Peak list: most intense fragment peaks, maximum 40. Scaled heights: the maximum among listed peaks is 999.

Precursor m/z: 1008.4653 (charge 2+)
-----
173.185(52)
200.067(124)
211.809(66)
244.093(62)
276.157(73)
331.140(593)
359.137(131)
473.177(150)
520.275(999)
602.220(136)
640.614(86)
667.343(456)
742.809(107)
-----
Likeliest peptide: (cam)-DWNEFEMGAVLFPFEK
Confidence in the match: very low, 35%
Measured neutral mass: 2014.916 Da
Fragment matches:
244.093	internal-NE
276.157	y(2)
331.140	a(2)
359.137	b(2)
473.177	b(3)
520.275	y(4)
602.220	b(4)
667.343	y(5)

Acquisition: Protein digestion was performed with trypsin.